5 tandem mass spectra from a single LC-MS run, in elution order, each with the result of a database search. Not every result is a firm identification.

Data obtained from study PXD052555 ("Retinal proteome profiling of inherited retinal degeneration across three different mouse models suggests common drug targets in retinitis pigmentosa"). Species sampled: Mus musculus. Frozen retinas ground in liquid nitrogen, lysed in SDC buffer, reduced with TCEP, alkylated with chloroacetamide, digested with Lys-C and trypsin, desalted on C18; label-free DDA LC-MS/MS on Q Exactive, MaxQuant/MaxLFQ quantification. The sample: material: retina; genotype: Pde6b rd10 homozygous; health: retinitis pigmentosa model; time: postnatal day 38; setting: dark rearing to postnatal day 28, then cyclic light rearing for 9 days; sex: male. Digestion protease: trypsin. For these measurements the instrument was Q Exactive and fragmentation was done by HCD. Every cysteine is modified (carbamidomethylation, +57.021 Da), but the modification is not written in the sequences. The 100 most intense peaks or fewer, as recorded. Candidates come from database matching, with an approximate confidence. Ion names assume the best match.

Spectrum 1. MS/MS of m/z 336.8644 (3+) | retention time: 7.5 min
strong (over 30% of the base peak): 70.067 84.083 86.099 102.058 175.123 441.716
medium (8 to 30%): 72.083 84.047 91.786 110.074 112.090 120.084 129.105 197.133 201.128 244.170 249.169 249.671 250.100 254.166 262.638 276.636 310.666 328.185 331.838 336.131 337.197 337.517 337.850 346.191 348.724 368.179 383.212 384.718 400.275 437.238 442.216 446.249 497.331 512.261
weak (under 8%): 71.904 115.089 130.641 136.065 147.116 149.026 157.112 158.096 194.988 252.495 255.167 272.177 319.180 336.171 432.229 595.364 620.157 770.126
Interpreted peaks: -
Interpretation: none found

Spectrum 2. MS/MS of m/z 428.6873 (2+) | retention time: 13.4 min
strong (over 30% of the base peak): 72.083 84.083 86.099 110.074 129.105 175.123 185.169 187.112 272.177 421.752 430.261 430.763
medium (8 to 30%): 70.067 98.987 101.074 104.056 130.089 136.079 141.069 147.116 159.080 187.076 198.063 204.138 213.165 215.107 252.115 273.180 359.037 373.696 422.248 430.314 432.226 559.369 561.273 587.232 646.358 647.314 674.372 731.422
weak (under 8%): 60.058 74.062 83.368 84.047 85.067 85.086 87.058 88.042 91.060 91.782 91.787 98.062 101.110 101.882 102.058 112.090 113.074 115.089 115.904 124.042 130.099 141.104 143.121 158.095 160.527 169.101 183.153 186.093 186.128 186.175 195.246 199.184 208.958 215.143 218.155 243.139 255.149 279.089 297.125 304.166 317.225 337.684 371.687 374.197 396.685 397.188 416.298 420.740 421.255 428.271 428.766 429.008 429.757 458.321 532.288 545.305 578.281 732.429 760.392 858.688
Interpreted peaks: -
Interpretation: no peptide assigned

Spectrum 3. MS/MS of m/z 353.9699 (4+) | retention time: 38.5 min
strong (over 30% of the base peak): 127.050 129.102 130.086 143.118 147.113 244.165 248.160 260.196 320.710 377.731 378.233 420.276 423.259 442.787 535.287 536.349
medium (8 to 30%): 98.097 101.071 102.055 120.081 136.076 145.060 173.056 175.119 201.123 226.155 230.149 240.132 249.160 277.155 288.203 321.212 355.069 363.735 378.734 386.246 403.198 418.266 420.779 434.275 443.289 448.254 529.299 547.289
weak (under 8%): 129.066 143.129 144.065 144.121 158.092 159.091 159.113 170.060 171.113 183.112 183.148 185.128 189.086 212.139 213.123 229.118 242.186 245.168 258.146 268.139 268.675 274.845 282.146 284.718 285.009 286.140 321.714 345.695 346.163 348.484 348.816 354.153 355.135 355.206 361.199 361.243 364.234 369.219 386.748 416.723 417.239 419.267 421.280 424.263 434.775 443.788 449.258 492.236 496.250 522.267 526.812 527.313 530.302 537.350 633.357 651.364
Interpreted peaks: -
Interpretation: no peptide assigned

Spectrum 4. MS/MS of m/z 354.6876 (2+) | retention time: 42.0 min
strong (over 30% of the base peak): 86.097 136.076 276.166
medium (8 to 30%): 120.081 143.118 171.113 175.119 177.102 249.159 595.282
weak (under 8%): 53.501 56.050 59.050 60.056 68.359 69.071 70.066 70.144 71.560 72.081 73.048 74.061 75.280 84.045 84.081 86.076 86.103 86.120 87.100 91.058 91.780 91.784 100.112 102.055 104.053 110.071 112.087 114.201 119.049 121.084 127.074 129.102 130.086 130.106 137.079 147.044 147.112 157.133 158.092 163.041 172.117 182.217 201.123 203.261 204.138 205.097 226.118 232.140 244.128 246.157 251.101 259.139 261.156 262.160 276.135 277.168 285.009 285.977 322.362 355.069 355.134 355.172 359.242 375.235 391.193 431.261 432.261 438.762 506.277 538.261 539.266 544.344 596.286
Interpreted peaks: -
Interpretation: none found

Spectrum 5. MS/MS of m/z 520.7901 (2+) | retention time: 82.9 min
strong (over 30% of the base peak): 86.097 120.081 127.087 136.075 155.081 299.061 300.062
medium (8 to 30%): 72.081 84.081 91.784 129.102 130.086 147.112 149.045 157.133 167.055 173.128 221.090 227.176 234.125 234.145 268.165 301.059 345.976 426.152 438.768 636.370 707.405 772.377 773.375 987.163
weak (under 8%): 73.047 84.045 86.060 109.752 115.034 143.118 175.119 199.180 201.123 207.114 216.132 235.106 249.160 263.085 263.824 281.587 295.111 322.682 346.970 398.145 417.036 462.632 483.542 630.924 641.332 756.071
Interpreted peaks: -
Interpretation: no confident match